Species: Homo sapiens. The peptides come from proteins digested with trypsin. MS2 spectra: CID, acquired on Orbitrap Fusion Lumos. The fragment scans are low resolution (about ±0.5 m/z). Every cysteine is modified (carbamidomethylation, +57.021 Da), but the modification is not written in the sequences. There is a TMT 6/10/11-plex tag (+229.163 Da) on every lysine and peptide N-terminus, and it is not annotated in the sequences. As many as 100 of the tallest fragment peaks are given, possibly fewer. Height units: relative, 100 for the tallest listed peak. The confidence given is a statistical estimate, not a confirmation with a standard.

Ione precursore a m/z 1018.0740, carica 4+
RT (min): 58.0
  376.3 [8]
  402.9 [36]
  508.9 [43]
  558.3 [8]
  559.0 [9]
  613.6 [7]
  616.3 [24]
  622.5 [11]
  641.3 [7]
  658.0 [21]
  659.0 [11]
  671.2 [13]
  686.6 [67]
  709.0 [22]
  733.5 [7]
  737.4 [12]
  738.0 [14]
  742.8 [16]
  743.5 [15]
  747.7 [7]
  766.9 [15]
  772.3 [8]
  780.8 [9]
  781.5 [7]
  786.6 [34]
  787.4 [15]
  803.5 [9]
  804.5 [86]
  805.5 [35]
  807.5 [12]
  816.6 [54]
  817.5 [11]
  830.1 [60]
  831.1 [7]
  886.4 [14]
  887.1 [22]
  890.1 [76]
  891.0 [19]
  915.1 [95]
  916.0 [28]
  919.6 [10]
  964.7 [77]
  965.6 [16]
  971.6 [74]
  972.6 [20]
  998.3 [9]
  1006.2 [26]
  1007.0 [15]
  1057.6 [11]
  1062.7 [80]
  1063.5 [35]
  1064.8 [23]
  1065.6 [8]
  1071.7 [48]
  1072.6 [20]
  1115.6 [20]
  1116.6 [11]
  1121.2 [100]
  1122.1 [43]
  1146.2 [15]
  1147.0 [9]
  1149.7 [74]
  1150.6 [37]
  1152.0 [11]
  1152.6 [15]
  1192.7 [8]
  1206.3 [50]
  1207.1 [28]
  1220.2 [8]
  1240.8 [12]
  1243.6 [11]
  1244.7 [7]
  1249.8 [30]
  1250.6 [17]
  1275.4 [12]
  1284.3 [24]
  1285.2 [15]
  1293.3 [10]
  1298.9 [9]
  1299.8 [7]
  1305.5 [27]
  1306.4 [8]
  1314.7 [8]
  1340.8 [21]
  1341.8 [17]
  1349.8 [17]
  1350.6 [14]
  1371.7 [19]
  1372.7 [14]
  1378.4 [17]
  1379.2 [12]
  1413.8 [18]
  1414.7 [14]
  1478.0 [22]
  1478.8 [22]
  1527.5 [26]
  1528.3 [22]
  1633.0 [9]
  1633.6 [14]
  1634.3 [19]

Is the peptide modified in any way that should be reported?
The answer is no.

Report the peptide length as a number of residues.
Peptide length = 32 residues.

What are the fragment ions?
- y1, 376.3
- y3^2+, 402.9
- b7^2+ or y5^2+, 508.9
- b4 or b9^2+, 616.3
- y7^2+, 622.5
- y8^2+, 658.0
- y9^2+, 686.6
- y2, 733.5
- b11^2+, 737.4
- b12^2+, 780.8
- y3-H2O or y11^2+, 786.6
- y3, 804.5
- y3 M+1, 805.5
- b13^2+, 816.6
- y12^2+, 830.1
- b14^2+, 890.1
- y14^2+, 915.1
- y4, 919.6
- y15^2+, 964.7
- b15^2+, 971.6
- b16-H2O^2+, 1006.2
- b17-H2O^2+, 1062.7
- b17^2+, 1071.7
- y6, 1115.6
- y6 M+1, 1116.6
- b18^2+, 1121.2
- y18^2+, 1146.2
- b19^2+, 1149.7
- b20^2+, 1206.3
- b21-H2O^2+, 1240.8
- y7, 1243.6
- y7 M+1, 1244.7
- b21^2+, 1249.8
- b22-H2O^2+, 1284.3
- b22^2+, 1293.3
- y21^2+, 1298.9
- y8, 1314.7
- b23-H2O^2+, 1340.8
- b23^2+, 1349.8
- y9, 1371.7
- y9 M+1, 1372.7
- b24^2+, 1378.4
- b25^2+, 1413.8
- b26^2+, 1478.0
- y25^2+ or b27^2+, 1527.5
- b29^2+, 1633.6

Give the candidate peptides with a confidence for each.
ASLDRPFTNLESAFYSIVGLSSLGAQVPDAKK
Match confidence: 99%

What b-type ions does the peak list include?
b11, b12, b13, b14, b15, b17, b18, b19, b20, b21, b22, b23, b24, b25, b26 and b29.